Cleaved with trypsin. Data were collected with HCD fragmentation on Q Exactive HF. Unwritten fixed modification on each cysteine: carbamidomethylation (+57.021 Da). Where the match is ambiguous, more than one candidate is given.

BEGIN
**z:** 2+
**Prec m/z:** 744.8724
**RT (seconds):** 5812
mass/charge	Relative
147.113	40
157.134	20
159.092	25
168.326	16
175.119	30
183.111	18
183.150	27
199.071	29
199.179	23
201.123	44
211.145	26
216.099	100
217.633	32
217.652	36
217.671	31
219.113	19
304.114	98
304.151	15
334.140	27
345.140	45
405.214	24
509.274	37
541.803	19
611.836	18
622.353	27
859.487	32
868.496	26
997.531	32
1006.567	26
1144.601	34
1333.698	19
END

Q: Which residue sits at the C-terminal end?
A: The residue is lysine (K).

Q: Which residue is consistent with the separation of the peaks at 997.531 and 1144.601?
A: The spacing of 147.070 matches phenylalanine (F), whose residue mass is 147.068.

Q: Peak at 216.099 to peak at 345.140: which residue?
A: Measured gap 129.041 versus residue mass 129.043: a match to glutamate (E).

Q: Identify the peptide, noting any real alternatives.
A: TNEFEFVLSQFK
P(correct): 99%

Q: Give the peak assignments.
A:
147.113,y(1)
509.274,y(4)
622.353,y(5)
868.496,y(7)
997.531,y(8)
1144.601,y(9)
216.099,b(2)
345.140,b(3)
405.214,y(3)-NH3
199.071,b(2)-NH3

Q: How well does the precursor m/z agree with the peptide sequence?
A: The calculated m/z is 744.8721, so the error is +0.4 ppm.